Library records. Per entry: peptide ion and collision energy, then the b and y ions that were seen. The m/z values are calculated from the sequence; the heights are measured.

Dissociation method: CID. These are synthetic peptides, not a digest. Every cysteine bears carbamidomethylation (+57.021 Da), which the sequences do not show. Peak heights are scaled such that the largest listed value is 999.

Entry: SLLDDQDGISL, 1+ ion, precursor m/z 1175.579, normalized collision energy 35
(429.234 35) [b4] (504.266 22) [y5] (544.261 25) [b5] (632.325 38) [y6]
(672.320 73) [b6] (747.352 35) [y7] (787.347 188) [b7] (844.368 144) [b8]
(862.379 34) [y8] (957.452 999) [b9] (975.463 80) [y9] (1044.484 534) [b10]

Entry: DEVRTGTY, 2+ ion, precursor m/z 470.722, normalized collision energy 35
(182.081 311) [y1] (245.077 746) [b2] (250.627 1) [b4++] (283.129 105) [y2]
(299.153 10) [y5++] (301.151 1) [b5++] (340.150 47) [y3] (344.145 197) [b3]
(348.687 2) [y6++] (380.185 36) [b7++] (441.198 237) [y4] (500.246 430) [b4]
(597.299 589) [y5] (601.294 94) [b5] (658.315 118) [b6] (696.367 999) [y6]
(759.363 618) [b7] (825.410 2) [y7]

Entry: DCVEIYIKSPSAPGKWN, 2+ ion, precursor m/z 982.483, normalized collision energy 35
(276.065 7) [b2] (319.140 15) [y2] (375.133 84) [b3] (447.235 53) [y3]
(472.235 23) [y9++] (504.176 274) [b4] (504.257 274) [y4] (511.255 8) [b8++]
(536.283 9) [y10++] (601.309 684) [y5] (603.297 20) [b10++] (617.260 225) [b5]
(672.346 167) [y6] (674.356 41) [y12++] (682.332 16) [b12++] (730.858 109) [b13++]
(730.898 109) [y13++] (759.369 58) [b14++] (759.378 58) [y7] (780.323 596) [b6]
(795.420 121) [y14++] (823.416 32) [b15++] (844.954 153) [y15++] (856.431 525) [y8]
(893.407 653) [b7] (916.456 735) [b16++] (924.969 999) [y16++] (943.463 736) [y9]

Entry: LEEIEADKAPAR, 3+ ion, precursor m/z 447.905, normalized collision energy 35
(172.108 3) [y3++] (175.119 4) [y1] (207.627 5) [y4++] (243.134 120) [b2]
(246.156 4) [y2] (271.674 9) [y5++] (329.188 4) [y6++] (343.209 30) [y3]
(364.706 27) [y7++] (372.177 16) [b3] (414.246 20) [y4] (429.227 36) [y8++]
(464.735 2) [b8++] (485.261 4) [b4] (485.769 101) [y9++] (500.253 10) [b9++]
(550.291 999) [y10++] (584.298 3) [b11++] (614.812 275) [y11++] (657.368 2) [y6]
(685.340 2) [b6] (728.405 3) [y7] (800.367 4) [b7] (857.448 2) [y8]
(928.462 2) [b8] (970.532 1) [y9] (999.499 1) [b9]

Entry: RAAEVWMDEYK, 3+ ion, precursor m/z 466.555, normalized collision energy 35
(147.113 17) [y1] (214.616 5) [b4++] (228.146 8) [b2] (264.150 41) [b5++]
(277.626 11) [y4++] (299.183 14) [b3] (310.176 50) [y2] (343.147 397) [y5++]
(357.190 818) [b6++] (422.710 486) [b7++] (428.225 312) [b4] (436.186 999) [y6++]
(439.219 60) [y3] (480.224 29) [b8++] (485.721 80) [y7++] (527.294 865) [b5]
(544.745 66) [b9++] (554.246 559) [y4] (621.279 12) [y10++] (626.277 101) [b10++]
(685.286 724) [y5] (713.373 363) [b6] (844.413 8) [b7] (871.365 214) [y6]
(970.434 3) [y7] (1088.483 3) [b9]